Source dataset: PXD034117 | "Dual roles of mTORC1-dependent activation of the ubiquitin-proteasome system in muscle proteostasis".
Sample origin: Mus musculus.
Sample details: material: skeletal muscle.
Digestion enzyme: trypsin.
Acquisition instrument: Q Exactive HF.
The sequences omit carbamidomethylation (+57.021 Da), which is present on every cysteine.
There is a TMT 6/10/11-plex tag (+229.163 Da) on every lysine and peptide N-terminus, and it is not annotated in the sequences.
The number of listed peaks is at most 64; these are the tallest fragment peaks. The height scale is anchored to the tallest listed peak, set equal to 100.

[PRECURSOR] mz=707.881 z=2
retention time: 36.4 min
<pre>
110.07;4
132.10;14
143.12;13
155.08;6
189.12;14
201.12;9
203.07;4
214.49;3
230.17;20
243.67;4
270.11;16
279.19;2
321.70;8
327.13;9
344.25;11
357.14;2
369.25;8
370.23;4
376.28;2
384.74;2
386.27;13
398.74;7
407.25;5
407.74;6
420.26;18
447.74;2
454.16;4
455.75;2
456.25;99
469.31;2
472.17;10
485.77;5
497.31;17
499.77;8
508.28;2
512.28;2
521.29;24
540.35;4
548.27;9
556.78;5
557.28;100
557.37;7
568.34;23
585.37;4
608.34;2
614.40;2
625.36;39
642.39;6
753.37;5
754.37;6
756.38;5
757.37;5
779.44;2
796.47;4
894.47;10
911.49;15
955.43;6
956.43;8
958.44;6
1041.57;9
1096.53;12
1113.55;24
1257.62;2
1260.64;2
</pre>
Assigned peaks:
y1 +L: 132.10
y2 +G: 189.12
b1 +R: 386.27
b3 +QA: 585.37
b4 +G: 642.39
b6 +PG: 796.47
b6²⁺: 398.74
b7 +D: 911.49
b7²⁺: 456.25
b8²⁺ +S: 499.77
b9 +D: 1113.55
b9²⁺: 557.28
b2-NH3: 497.31
b3-NH3: 568.34
b4-NH3: 625.36
b6-NH3: 779.44
b7-NH3: 894.47
b7-NH3²⁺: 447.74
b9-NH3: 1096.53
b9-H2O²⁺: 548.27
a3: 557.37
a4: 614.40
GP internal: 155.08
DS internal: 203.07
PGD internal: 270.11
GPGD internal: 327.13
PGDS internal: 357.14
PGDSD internal: 472.17
tag ion: 230.17
Assignment: RQAGPGDSDLGL (firm)
Modified residues: only the fixed ones
Formula: C56[13C]4H100N17[15N]O21
Calculated mass: 1413.7415 Da
Share of listed intensity explained: 71%
Protein match: Dual specificity phosphatase 29 (Dusp29, Q8BK84)
Taxon: Mus musculus
Neutral mass: 1413.747 Da